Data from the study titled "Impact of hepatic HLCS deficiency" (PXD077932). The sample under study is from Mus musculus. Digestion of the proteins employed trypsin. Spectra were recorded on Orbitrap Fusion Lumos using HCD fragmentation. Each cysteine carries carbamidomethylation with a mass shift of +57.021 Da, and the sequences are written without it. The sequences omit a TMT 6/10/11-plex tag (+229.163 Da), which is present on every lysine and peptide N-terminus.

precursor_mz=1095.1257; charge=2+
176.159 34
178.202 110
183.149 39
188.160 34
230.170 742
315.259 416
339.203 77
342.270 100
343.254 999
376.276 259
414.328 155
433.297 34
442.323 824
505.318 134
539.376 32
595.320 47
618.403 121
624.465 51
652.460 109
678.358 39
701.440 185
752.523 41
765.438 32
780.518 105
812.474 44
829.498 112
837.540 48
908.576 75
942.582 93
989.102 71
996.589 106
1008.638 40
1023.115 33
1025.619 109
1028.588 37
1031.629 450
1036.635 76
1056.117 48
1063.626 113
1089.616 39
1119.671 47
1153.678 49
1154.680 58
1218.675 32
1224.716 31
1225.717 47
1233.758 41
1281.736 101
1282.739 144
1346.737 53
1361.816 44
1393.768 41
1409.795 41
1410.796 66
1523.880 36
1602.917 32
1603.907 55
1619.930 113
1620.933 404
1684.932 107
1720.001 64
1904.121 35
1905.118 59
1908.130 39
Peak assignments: y1 (376.28), y2 (505.32), y3 (618.40), y4 (765.44), b1 (343.25), b2 (442.32), b3 (539.38), b4 (652.46), b5 (780.52), b6 (837.54), b7 (908.58), b8 (1036.64), b13 (1684.93), y4-CH4SO (701.44), y5-CH4SO (829.50), y6-CH4SO (942.58), y7-CH4SO (1089.62), b9-CH4SO (1119.67), b13-CH4SO (1620.93), a1 (315.26), a2 (414.33), a4 (624.47), a5 (752.52), a8 (1008.64), int. PLQ (339.20), int. PLQGAQ (595.32), whole tag (230.17)
Candidate: IVPLQGAQM[Oxidation]LQM[Oxidation]LEK
Conf.: 99%
Molecular formula: C91[13C]8H171N21[15N]2O27S2
Precursor mass error: +0.1 ppm
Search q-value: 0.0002
Measured neutral mass: 2188.237 Da
Order not shown by the fragments: M9-Q11